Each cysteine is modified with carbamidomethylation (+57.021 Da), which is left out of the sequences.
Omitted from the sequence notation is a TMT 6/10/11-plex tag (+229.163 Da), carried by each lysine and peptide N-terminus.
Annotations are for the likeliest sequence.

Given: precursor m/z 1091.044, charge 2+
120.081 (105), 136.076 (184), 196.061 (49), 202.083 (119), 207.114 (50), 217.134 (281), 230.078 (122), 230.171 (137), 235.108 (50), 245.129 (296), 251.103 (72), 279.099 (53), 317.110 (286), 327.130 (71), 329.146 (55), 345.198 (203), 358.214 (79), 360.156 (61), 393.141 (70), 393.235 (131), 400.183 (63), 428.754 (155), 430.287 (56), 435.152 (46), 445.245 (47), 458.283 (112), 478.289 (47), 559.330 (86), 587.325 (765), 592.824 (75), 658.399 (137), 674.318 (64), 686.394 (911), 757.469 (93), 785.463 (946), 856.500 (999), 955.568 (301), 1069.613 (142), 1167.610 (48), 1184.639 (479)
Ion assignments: 345.198 (b1); 458.283 (b2); 587.325 (b3); 686.394 (b4); 785.463 (b5); 856.500 (b6); 955.568 (b7); 1069.613 (b8); 1184.639 (b9); 1167.610 (b9-NH3); 430.287 (a2); 559.330 (a3); 658.399 (a4); 757.469 (a5); 202.083 (SN internal); 207.114 (YA-CO internal); 217.134 (PF-CO internal); 230.078 (ND internal); 235.108 (YA internal); 245.129 (PF internal); 251.103 (DY-CO internal); 279.099 (DY internal); 317.110 (SND internal); 327.130 (NDP internal); 329.146 (VND internal); 358.214 (PFI internal); 360.156 (DPF internal); 393.141 (NDY internal); 400.183 (AVND internal); 445.245 (PFIS internal); 674.318 (PFISND internal); 120.081 (imm. F); 136.076 (imm. Y); 230.171 (cleaved tag)
Matches:
#1 DIEVVAVNDPFISNDYAA (99%)
Matched intensity: 94%
Cleavage: one end was not made by the enzyme

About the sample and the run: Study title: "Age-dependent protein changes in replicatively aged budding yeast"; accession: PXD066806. Sampled organism(s): Saccharomyces cerevisiae. Experimental condition: strain: BY4743 (diploid); material: isolated nuclei. The peptides result from digestion with trypsin. Analysis was carried out on Q Exactive.